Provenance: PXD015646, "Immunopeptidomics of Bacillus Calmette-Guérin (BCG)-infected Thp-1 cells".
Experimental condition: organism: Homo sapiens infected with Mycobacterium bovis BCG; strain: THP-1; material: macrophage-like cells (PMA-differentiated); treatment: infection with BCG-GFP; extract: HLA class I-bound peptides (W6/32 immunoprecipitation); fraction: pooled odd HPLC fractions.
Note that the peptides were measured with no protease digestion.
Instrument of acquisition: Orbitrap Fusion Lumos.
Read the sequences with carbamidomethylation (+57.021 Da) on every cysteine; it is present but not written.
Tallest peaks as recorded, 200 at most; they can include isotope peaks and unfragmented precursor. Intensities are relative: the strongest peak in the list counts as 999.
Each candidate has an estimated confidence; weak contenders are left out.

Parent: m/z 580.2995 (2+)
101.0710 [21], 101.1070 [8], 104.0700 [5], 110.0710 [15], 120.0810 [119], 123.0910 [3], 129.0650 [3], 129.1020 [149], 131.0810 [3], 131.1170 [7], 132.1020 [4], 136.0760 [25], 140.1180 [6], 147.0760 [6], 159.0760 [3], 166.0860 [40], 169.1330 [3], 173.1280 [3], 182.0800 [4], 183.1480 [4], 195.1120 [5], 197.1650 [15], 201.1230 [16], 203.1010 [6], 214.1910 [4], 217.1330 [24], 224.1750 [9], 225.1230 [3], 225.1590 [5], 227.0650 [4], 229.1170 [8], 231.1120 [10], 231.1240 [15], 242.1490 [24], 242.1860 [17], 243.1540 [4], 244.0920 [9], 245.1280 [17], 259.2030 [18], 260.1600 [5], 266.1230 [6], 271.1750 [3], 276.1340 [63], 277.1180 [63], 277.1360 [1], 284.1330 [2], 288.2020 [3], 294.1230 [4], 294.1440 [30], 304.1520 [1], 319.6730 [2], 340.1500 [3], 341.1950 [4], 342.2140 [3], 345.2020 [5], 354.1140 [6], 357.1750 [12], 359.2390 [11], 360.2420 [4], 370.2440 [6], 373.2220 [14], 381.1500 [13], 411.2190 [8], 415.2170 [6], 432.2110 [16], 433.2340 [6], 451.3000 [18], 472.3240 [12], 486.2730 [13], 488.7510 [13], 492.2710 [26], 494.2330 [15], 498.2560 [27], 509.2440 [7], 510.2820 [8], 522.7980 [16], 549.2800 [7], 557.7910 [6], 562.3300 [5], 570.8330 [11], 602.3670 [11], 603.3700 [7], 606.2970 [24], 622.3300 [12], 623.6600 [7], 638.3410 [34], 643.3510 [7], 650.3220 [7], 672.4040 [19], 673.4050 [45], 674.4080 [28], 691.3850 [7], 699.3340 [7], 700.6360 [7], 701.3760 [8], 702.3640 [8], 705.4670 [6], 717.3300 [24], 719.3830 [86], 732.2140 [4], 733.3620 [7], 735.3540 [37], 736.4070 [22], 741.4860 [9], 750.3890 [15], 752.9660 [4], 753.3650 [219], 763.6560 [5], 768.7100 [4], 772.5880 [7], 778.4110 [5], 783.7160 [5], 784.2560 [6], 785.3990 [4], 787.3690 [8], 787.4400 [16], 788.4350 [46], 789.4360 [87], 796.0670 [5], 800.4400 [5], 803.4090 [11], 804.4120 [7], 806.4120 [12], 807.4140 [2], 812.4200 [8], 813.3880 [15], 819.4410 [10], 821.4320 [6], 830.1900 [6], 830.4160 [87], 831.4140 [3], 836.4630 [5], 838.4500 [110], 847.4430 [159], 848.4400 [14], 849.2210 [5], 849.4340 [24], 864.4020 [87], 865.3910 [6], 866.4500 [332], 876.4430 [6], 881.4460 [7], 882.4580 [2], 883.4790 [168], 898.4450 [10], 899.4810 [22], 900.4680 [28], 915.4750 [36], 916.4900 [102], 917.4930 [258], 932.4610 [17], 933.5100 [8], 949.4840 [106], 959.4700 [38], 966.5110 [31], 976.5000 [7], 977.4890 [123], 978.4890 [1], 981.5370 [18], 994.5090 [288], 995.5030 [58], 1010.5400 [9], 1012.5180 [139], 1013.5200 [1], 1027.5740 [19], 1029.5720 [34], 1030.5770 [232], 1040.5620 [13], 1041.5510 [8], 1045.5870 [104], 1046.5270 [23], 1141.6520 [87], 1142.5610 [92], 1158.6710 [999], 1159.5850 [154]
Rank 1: FPKHQDLQF
Conf.: 0.99
Elemental formula: C55H78N14O14; Theoretical neutral mass: 1158.5822 Da; Precursor mass error: +1.9 ppm; Matched intensity: 35%; Bond coverage: 8 of 8; Source protein: 28S rRNA (uridine-N(3))-methyltransferase (SPOUT1, Q5T280); Position in protein: 160-168; Measured neutral mass: 1158.584 Da; Stretches of unproven order: none
Peak identities: 866.4500 -> b7; 994.5090 -> b8; 753.3650 -> b6; 1159.5850 -> prec; 1012.5180 -> y8; 977.4890 -> b8-NH3; 120.0810 -> Imm-F; 838.4500 -> a7; 719.3830 -> internal PKHQDL; 276.1340 -> y2-H2O; 277.1180 -> y2-NH3; 166.0860 -> y1; 735.3540 -> b6-H2O; 915.4750 -> y7; 638.3410 -> b5; 966.5110 -> a8; 294.1440 -> y2; 492.2710 -> b4-H2O; 217.1330 -> a2; 606.2970 -> internal PKHQD; 101.0710 -> Imm-Q; 245.1280 -> b2; 494.2330 -> internal HQDL; 110.0710 -> Imm-H; 373.2220 -> b3; 488.7510 -> b8-H2O++; 381.1500 -> internal HQD; 357.1750 -> internal QDL; 898.4450 -> y7-NH3; 101.1070 -> Imm-K; 787.3690 -> y6; 510.2820 -> b4; 976.5000 -> b8-H2O; 509.2440 -> internal KHQD; 319.6730 -> b5++; 978.4890 -> b8-NH3 isotope; 277.1360 -> y2-H2O isotope; 1013.5200 -> y8 isotope